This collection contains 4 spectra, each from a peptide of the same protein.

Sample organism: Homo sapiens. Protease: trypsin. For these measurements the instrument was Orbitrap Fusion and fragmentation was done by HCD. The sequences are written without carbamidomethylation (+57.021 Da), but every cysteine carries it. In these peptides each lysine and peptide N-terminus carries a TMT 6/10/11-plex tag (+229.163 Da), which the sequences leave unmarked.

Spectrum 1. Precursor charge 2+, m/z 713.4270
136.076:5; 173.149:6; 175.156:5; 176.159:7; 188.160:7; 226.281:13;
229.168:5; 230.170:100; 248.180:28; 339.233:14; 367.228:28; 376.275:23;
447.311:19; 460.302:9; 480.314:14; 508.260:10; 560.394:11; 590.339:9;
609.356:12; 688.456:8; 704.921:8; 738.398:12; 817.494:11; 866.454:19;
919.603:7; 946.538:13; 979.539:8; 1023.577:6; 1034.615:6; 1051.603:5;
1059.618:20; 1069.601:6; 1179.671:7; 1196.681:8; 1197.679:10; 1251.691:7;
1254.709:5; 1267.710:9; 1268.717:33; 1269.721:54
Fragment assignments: 230.170: intact tag | 367.228: b1 | 376.275: y1 | 1059.618: y7 | 447.311: y2 | 866.454: b5 | 339.233: a1 | 480.314: b2 | 946.538: y6 | 738.398: b4 | 609.356: b3 | 560.394: y3 | 817.494: y5 | 688.456: y4 | 979.539: b6
Sequence: HLEEQIAK
Probability: 99%

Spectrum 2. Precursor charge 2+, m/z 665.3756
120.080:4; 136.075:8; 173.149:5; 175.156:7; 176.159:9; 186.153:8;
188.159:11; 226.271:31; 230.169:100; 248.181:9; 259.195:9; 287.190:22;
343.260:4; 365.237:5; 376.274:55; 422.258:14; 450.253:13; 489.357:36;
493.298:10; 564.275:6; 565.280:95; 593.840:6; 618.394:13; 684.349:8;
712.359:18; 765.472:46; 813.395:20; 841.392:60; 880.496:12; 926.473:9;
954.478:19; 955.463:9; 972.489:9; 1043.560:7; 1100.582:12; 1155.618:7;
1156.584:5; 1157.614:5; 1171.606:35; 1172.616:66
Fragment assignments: 230.169: intact tag | 565.280: b3 | 841.392: b5 | 376.274: y1 | 765.472: y4 | 489.357: y2 | 287.190: b1 | 813.395: a5 | 954.478: b6 | 712.359: b4 | 422.258: a2 | 450.253: b2 | 618.394: y3 | 880.496: y5 | 926.473: a6 | 259.195: a1 | 684.349: a4 | 136.075: Y immonium | 1043.560: y6 | 120.080: F immonium
Sequence: GYDFEIK
Probability: 99%

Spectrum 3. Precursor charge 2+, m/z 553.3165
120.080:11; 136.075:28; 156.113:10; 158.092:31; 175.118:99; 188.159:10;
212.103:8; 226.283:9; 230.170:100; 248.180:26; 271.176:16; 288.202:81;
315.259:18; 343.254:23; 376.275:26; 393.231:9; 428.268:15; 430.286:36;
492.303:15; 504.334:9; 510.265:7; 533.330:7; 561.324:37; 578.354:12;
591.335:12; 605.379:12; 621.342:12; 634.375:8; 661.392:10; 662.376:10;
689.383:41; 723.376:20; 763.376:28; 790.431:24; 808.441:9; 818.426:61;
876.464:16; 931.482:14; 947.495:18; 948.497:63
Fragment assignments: 230.170: intact tag | 175.118: y1 | 288.202: y2 | 818.426: b5 | 689.383: b4 | 561.324: b3 | 430.286: b2 | 158.092: y1-NH3 | 763.376: y6 | 790.431: a5 | 343.254: b1 | 315.259: a1 | 271.176: y2-NH3 | 661.392: a4 | 533.330: a3
Sequence: LSMQELR
Probability: 99%

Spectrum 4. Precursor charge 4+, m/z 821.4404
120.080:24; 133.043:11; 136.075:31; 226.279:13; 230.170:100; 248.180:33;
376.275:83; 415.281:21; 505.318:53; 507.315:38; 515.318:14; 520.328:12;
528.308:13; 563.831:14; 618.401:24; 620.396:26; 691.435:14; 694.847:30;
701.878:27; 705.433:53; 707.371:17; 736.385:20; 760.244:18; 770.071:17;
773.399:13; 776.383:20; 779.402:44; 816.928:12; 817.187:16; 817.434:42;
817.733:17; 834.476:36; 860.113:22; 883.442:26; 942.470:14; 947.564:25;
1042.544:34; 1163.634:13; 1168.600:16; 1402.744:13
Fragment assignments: 230.170: intact tag | 376.275: y1 | 705.433: y4 | 505.318: y2 | 779.402: b14(3+) | 817.434: p-NH3(4+) 13C | 834.476: y5 | 701.878: b8(2+) | 947.564: y6 | 618.401: y3 | 860.113: b16(3+) | 415.281: b3(2+) | 736.385: b13(3+) | 707.371: b12(3+) | 1168.600: b14(2+) | 817.187: p-NH3(4+) | 515.318: b5(2+) | 1402.744: b8 | 1163.634: y8 | 133.043: C(cam) immonium
Sequence: IKEAEEEDEKCASELESLEK
Probability: 99%

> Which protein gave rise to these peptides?
Kinetochore protein NDC80 homolog (NDC80, O14777).

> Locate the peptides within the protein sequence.
LSMQELR (14-20), GYDFEIK (434-440), IKEAEEEDEKCASELESLEK (518-537), HLEEQIAK (599-606).

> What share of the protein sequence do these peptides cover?
42 of the 642 residues, or 7%.